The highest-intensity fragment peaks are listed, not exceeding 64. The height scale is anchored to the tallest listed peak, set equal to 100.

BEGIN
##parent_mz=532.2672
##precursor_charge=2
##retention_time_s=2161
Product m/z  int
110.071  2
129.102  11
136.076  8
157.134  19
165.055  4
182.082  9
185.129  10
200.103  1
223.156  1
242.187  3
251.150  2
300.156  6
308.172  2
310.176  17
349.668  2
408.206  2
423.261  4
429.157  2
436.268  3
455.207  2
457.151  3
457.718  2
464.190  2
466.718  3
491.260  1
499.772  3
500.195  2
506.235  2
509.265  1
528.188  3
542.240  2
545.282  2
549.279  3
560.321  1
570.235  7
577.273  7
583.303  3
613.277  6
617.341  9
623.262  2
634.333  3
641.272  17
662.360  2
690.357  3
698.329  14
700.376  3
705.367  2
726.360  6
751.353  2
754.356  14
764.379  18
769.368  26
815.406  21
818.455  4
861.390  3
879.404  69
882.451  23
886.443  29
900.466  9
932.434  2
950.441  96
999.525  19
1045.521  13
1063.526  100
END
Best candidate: IADM[Oxidation]GHLKY [0.99]
Mods: oxidation on M4 | Chemical formula: C47H74N12O14S | Calculated monoisotopic mass: 1062.5168 Da | Precursor error: +2.8 ppm | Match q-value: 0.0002 | Source protein: Proliferating cell nuclear antigen (PCNA, P12004) | Protein's organism: Homo sapiens | Precursor neutral mass: 1062.520 Da
Fragment annotation: Imm-H 110.071, Imm-Y 136.076, a2 157.134, y1 182.082, b2 185.129, internal HL-CO 223.156, internal LK 242.187, internal HL 251.150, b3 300.156, internal GHL 308.172, y2 310.176, y3 423.261, internal GHLK 436.268, internal M[Oxidation]GHL 455.207, internal DM[Oxidation]GH 457.151, y8-H2O^2 466.718, y4 560.321, b6-CH4SO 577.273, a6 613.277, y5 617.341, b6-H2O 623.262, b6 641.272, b7-CH4SO 690.357, y6-CH4SO 700.376, a7 726.360, b7 754.356, y6 764.379, y7-CH4SO 815.406, b8-CH4SO 818.455, y7-H2O 861.390, y7 879.404, b8 882.451, y8-CH4SO 886.443, y8-H2O 932.434, y8 950.441, parent 1063.526

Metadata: This one is from Homo sapiens. Sample conditions: material: primary tumor tissue (colon); clinical group: colorectal adenocarcinoma; extract: HLA class I peptides (W6/32 immunoprecipitation). Protease digestion: not performed. The spectra were recorded on Orbitrap Ascend.